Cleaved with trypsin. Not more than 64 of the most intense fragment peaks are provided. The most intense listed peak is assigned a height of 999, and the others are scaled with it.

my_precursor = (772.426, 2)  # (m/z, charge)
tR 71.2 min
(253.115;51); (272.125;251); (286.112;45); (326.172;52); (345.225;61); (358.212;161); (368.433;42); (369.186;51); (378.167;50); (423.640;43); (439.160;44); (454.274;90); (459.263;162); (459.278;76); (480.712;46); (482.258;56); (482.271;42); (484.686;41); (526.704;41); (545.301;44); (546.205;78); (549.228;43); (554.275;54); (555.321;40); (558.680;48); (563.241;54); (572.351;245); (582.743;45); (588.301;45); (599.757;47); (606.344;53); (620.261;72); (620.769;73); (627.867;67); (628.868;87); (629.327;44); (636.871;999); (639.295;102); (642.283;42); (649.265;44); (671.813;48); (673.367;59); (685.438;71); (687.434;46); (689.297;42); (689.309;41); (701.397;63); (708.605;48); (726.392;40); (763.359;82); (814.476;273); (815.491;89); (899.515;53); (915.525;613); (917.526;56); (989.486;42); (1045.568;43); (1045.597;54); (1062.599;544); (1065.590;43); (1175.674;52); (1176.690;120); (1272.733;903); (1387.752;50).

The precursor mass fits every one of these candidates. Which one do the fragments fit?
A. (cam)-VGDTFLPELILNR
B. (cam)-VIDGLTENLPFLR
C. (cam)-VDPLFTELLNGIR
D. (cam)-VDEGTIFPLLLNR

C

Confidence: 85%
Ion assignments:
272.125  b2
326.172  internal DPL
345.225  y3
358.212  internal PLF
378.167  internal FTE
459.263  y4
482.258  b4
555.321  y5-NH3
572.351  y5
588.301  internal PLFTE
627.867  y11-H2O 2+
629.327  b5
636.871  y11 2+
685.438  y6
814.476  y7
915.525  y8
1045.568  y9-NH3
1062.599  y9
1175.674  y10
1272.733  y11
1387.752  y12